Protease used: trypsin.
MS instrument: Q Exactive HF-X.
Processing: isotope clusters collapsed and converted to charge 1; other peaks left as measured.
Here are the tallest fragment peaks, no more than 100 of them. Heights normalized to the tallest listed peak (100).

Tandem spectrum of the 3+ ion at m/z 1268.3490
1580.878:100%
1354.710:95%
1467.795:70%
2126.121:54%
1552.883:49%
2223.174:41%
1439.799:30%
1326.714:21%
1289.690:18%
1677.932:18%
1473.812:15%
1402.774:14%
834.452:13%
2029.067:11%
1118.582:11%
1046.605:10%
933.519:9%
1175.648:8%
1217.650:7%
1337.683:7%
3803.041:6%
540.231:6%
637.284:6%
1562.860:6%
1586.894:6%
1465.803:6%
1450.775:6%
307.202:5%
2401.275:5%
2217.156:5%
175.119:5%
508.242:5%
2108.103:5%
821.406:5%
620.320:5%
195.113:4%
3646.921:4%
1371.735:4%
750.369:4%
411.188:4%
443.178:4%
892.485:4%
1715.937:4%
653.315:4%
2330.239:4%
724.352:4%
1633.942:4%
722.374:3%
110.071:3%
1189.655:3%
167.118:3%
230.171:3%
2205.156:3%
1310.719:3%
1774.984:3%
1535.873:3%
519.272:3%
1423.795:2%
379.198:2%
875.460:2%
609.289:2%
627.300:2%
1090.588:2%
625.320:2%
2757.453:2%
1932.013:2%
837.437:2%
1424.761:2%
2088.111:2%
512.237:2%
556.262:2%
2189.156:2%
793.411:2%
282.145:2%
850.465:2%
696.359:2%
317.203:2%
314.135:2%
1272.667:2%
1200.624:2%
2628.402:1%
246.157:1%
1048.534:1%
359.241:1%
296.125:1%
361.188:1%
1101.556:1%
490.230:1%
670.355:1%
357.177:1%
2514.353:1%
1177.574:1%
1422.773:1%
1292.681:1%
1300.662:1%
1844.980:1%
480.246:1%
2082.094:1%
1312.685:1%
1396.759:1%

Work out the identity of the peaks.
175.12 (y1); 246.16 (y2); 359.24 (y3); 519.27 (y4); 620.32 (y5); 834.45 (y7); 933.52 (y8); 1046.61 (y9); 1175.65 (y10); 1289.69 (y11); 1402.77 (y12); 1473.81 (y13); 1586.89 (y14); 1715.94 (y15); 1844.98 (y16); 1932.01 (y17); 2029.07 (y18); 2126.12 (y19); 2223.17 (y20); 317.20 (b1); 892.49 (b6); 1118.58 (b8); 1217.65 (b9); 1354.71 (b10); 1467.80 (b11); 1580.88 (b12); 1677.93 (b13); 1774.98 (b14); 2088.11 (b17); 2217.16 (b18); 2330.24 (b19); 2401.28 (b20); 2514.35 (b21); 2628.40 (b22); 2757.45 (b23); 1272.67 (y11-NH3); 2108.10 (y19-H2O); 2205.16 (y20-H2O); 875.46 (b6-NH3); 1101.56 (b8-NH3); 1200.62 (b9-NH3); 1337.68 (b10-NH3); 1450.78 (b11-NH3); 1562.86 (b12-H2O); 1090.59 (a8); 1189.66 (a9); 1326.71 (a10); 1439.80 (a11); 1552.88 (a12); 2189.16 (a18); 3803.04 (precursor); 167.12 (internal PP-CO); 195.11 (internal PP); 282.15 (internal PPS); 296.13 (internal PSE-H2O); 314.14 (internal PSE); 357.18 (internal LNE); 379.20 (internal PPPS); 411.19 (internal PPSE); 443.18 (internal PSEE); 508.24 (internal PPPSE); 540.23 (internal PPSEE); 556.26 (internal PSEEL); 627.30 (internal PSEELA); 637.28 (internal PPPSEE); 653.32 (internal PPSEEL); 110.07 (H immonium); 230.17 (whole tag)

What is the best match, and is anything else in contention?
(tmt)-SGNTFRPEVHLLPPPSEELALNELVTLTC(cam)LAR, very high

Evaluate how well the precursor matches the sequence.
Calculation gives m/z 1268.3503, hence an error of -1.0 ppm.

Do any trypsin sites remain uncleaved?
Zero missed sites.

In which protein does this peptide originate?
Immunoglobulin alpha-2 heavy chain (P0DOX2), residues 324 to 355 (other genes whose proteins hold it: 2).

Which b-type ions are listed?
b1, b6, b8, b9, b10, b11, b12, b13, b14, b17, b18, b19, b20, b21, b22 and b23.